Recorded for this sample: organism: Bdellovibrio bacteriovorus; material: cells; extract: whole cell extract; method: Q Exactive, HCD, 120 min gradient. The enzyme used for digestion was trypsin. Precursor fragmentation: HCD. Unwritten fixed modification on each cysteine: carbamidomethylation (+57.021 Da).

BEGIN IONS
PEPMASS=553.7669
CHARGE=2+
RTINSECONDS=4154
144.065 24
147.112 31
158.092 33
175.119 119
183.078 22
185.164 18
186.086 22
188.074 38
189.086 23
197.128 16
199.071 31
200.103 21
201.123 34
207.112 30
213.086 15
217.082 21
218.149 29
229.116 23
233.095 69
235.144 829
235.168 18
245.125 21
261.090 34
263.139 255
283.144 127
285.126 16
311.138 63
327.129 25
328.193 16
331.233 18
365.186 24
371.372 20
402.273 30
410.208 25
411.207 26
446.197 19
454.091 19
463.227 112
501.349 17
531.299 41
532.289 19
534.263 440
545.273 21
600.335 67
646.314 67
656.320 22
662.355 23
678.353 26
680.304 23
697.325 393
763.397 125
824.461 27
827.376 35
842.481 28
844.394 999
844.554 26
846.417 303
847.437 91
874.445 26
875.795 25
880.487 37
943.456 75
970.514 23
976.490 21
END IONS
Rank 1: YVFYANSSR
Assignment confidence: very high, 99%
Modifications: none
Elemental formula: C51H71N13O15
Intensity explained: 67%
Cleavages seen: 6 of 8
Measured neutral mass: 1105.519 Da
Stretches of unproven order: N6-S8
Annotated peaks: 158.09: y1-NH3, 175.12: y1, 186.09: AN internal, 235.14: a2, 263.14: b2, 283.14: FY-CO internal, 311.14: FY internal, 410.21: b3, 446.20: y4-NH3, 463.23: y4, 534.26: y5, 680.30: y6-NH3, 697.33: y6, 827.38: b7-H2O, 844.39: y7, 943.46: y8